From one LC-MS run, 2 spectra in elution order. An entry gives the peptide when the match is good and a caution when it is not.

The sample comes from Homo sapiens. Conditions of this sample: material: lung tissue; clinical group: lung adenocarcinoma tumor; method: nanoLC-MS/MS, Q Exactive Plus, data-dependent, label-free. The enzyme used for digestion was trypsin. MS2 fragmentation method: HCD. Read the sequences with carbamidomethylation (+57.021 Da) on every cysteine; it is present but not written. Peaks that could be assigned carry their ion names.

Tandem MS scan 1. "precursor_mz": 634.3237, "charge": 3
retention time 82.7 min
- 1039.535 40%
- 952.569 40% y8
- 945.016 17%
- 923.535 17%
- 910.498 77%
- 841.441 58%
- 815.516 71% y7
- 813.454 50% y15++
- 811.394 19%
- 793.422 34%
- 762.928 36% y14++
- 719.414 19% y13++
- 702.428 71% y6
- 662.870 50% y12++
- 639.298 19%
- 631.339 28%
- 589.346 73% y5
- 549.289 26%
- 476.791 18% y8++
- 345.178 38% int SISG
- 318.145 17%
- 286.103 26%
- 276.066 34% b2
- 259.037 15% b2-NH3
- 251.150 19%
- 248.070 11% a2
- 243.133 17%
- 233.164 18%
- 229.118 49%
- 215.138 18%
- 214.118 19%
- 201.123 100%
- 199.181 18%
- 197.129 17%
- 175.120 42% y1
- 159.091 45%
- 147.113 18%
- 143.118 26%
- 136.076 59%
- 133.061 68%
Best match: N(deam)CTSISGDLHILPVAFR - confident
PTMs: deamidation on N1
Monoisotopic mass: 1899.9513 Da
Residues whose order the peaks leave open: N1-C2, S6-L9, P13-F16

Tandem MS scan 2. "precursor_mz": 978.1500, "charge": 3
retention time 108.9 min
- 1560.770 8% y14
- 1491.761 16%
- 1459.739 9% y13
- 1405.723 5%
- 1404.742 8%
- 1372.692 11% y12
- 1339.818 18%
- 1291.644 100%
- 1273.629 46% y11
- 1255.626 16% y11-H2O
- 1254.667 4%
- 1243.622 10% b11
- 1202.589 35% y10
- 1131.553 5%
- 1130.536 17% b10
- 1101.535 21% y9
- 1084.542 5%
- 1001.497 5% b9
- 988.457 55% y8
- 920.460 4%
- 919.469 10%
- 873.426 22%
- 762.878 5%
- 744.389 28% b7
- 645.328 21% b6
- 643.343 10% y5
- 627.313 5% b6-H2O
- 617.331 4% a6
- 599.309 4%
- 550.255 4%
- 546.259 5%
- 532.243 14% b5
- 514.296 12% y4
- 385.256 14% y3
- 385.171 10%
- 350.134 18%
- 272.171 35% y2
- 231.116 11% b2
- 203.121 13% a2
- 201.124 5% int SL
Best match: VMVDSLVEQEIQTSVATLDETEELPR isolated at M+1 - possible; VMVDSLVEQEIQ(deam)TSVATLDETEELPR - unlikely